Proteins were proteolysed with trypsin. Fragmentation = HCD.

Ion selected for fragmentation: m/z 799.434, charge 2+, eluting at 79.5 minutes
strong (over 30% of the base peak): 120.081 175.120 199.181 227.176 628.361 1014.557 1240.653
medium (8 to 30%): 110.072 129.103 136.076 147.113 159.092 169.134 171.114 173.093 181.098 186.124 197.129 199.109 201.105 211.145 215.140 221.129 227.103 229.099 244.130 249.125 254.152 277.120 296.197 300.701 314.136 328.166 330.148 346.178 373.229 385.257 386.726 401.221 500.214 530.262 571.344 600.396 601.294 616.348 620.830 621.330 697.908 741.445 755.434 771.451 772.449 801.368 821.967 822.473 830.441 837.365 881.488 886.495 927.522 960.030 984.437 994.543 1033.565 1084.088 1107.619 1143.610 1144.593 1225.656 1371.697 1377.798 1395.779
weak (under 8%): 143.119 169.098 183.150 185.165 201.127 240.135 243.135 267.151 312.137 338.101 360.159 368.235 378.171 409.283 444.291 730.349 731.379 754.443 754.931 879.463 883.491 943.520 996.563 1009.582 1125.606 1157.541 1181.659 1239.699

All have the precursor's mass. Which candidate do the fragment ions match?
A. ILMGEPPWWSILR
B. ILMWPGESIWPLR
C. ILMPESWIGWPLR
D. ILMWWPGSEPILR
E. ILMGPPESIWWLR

C, sequence ILMPESWIGWPLR. b and y ions that find a matching peak: 5 for A, 8 for B, 11 for C, 6 for D and 5 for E.

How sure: 99%
What each peak is: {"y10": 1240.653, "b2": 227.176, "a2": 199.181, "y1": 175.120, "y5": 628.361, "y8": 1014.557, "y3": 385.257, "y6": 741.445, "y11": 1371.697, "y7": 927.522, "y9": 1143.610, "y10 2+ iso1": 621.330, "imm W": 159.092, "int(PES)": 314.136, "y10 2+": 620.830, "int(PESW)": 500.214, "y3-NH3": 368.235}